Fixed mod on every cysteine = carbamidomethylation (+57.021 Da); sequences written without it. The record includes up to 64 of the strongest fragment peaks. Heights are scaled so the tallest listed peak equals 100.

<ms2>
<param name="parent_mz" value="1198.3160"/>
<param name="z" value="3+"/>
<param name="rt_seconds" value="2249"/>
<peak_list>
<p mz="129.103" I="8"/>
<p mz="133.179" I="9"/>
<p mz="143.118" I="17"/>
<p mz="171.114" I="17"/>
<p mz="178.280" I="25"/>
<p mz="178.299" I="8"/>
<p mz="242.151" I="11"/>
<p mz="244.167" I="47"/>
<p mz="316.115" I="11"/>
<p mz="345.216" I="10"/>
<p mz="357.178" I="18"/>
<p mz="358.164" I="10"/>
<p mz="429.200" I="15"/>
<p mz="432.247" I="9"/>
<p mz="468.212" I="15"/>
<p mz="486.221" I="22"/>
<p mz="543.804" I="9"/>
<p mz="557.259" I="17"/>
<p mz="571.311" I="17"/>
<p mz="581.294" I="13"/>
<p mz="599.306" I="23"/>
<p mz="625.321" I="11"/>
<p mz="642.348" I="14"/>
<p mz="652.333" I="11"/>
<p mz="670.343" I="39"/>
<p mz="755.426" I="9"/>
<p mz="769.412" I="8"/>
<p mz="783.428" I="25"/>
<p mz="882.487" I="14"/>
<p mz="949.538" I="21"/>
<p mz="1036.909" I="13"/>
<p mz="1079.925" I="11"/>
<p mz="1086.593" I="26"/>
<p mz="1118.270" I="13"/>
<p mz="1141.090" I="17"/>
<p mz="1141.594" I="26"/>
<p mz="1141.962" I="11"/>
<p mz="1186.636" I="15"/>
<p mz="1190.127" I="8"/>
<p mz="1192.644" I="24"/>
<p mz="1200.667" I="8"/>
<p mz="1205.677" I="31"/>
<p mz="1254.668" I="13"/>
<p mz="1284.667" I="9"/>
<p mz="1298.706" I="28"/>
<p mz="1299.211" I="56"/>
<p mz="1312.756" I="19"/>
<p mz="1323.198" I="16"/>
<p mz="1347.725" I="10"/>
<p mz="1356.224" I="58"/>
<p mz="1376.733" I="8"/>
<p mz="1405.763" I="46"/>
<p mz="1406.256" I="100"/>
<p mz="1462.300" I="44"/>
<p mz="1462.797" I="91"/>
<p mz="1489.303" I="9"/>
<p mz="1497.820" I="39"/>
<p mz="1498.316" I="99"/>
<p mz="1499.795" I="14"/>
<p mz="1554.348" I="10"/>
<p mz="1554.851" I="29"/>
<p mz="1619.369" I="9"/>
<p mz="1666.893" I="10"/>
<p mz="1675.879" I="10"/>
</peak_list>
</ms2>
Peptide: GLADELALVDADTNKLRGEALDLLHGSLFLSTPK
How sure: 0.90
Other candidates: none close
Modified residues: none
Backbone bonds with an ion: 16 of 33
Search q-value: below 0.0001
Protein: L-lactate dehydrogenase C chain (Ldhc, P00342)
Location: 43-76
Species: Mus musculus
Peak labels:
ion	m/z
y2	244.167
y3	345.216
y4	432.247
y9	949.538
y10	1086.593
y10²⁺	543.804
y12	1312.756
y22²⁺	1205.677
y24²⁺	1298.706
y25²⁺	1356.224
y26²⁺	1405.763
y27²⁺	1462.300
y28²⁺	1497.820
b2	171.114
b3	242.151
b4	357.178
b5	486.221
b6	599.306
b7	670.343
b8	783.428
b9	882.487
b22²⁺	1141.090
y1-H2O	129.103
y25-NH3²⁺	1347.725
y28-NH3²⁺	1489.303
b5-H2O	468.212
b6-H2O	581.294
b7-H2O	652.333
b32-NH3²⁺	1666.893
a2	143.118
a6	571.311
a7	642.348
precursor-NH3³⁺	1192.644
int ADE	316.115
int DEL	358.164
int LADE	429.200
b22²⁺ isotope	1141.594
y24²⁺ isotope	1299.211
y26²⁺ isotope	1406.256
y27²⁺ isotope	1462.797
y28²⁺ isotope	1498.316

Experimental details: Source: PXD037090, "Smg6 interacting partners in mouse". In terms of species, the sample is from Mus musculus. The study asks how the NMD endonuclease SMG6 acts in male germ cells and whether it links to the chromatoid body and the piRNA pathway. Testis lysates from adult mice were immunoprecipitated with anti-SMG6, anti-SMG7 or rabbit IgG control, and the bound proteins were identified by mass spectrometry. Peptides were generated by digestion with trypsin. Instrument: LTQ Orbitrap Elite (fragmentation by HCD).